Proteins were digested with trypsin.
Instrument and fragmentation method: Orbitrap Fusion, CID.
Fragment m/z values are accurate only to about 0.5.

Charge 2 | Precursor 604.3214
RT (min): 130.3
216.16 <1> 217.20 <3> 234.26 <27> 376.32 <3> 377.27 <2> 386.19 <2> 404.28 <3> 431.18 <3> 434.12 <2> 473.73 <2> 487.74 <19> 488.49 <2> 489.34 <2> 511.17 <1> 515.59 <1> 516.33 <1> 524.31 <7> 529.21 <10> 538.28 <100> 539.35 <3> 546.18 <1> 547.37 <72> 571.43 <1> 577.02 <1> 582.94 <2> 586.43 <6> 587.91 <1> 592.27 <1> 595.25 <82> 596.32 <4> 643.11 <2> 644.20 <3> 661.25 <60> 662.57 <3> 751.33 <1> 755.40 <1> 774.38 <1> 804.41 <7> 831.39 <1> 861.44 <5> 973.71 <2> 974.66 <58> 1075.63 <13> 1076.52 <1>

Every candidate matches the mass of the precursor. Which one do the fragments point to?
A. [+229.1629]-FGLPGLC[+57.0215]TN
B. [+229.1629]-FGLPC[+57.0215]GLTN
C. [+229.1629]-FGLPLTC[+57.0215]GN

Candidate B.

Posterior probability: 0.99
What each peak is: 234.26: y2, 404.28: y4, 661.25: y6, 547.37: b3, 804.41: b5, 861.44: b6, 974.66: b7, 1075.63: b8, 217.20: y2-NH3, 644.20: y6-NH3, 529.21: b3-H2O, 595.25: precursor-H2O++, 1076.52: b8 iso1